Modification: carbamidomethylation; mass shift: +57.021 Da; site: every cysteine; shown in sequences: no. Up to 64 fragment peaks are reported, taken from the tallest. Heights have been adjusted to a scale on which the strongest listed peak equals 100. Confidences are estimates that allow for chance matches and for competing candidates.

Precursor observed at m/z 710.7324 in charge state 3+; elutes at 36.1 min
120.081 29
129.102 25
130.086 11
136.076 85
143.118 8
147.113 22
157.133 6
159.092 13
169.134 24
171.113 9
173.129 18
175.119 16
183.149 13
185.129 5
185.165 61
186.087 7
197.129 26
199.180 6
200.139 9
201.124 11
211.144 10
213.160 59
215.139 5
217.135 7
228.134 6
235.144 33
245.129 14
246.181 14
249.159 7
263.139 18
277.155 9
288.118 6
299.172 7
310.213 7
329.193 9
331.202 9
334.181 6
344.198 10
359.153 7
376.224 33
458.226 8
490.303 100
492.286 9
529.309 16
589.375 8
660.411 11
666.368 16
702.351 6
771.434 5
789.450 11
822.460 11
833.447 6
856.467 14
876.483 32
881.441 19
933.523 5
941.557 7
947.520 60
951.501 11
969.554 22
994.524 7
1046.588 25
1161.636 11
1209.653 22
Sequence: DVQRPFLLPIEGVHSIPGR (prob. 90%)
Modifications: none
Formula: C97H156N28O26
Monoisotopic mass: 2129.1746 Da
Mass error: +0.4 ppm
Share of listed intensity explained: 14%
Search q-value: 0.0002
Residues whose order the peaks leave open: D1-L7, P9-I10, G12-V13, S15-I16, P17-G18
Identified fragments: {"imm(F)": 120.081, "y1": 175.119, "y3": 329.193, "y5": 529.309, "y6": 666.368, "y8": 822.460, "b7": 856.467, "a8": 941.557, "y9": 951.501, "b8": 969.554, "y11": 1161.636}
Likely also present: VLYVASEAVPFVK [z=2] - y1 147.113, b2 213.160, y2 246.181, b3 376.224, y4 490.303, y5 589.375, y6 660.411, y7 789.450, y8 876.483, y9 947.520, y10 1046.588, y11 1209.653

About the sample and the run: This one is from Gallus gallus. The study asks how gut bacteria of laying hens use myo-inositol, using anaerobic enrichment cultures from ileal and caecal digesta of three hens grown in minimal medium without myo-inositol, with unlabelled myo-inositol or with 13C-labelled myo-inositol. Cultures were sampled over a 36 h time course for metaproteomics with protein stable-isotope probing and 13C-NMR metabolomics. Experimental condition: material: enrichment culture cell pellet from caecal digesta; treatment: 13C-labelled myo-inositol, 1 mM; dose: 1 mM; time: 8 hour incubation; medium: anaerobic minimal medium, 39 °C. Digestion enzyme: trypsin. MS2 spectra: HCD, acquired on Q Exactive HF.